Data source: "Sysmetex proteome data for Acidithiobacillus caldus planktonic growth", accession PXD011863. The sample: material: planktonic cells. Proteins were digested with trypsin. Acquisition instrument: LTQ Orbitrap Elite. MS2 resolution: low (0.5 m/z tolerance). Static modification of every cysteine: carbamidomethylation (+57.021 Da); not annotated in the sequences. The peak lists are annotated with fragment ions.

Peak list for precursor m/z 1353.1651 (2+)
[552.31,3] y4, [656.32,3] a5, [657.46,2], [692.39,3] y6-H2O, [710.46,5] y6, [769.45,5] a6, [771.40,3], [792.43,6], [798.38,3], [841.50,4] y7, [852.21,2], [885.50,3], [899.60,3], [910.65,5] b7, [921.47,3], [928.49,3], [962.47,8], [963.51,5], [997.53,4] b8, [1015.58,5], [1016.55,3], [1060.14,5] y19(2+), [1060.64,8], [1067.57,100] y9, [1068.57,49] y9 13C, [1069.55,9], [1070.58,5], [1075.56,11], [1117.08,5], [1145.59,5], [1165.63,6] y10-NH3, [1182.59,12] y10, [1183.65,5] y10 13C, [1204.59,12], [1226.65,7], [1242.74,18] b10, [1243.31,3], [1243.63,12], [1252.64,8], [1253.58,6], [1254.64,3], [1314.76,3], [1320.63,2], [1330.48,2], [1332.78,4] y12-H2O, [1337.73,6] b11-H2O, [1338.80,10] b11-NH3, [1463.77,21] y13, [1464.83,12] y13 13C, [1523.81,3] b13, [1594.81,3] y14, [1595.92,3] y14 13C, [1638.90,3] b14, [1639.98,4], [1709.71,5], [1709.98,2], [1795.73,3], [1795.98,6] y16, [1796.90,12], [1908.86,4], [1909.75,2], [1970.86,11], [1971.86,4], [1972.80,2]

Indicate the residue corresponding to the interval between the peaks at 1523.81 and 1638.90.
The gap amounts to 115.09; the matching residue is aspartate (D) at residue mass 115.03.

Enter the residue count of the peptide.
Its length is 23 residues.

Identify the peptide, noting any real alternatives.
1. FYYLPILSNMIPADPEMSAYIEK, probability 0.99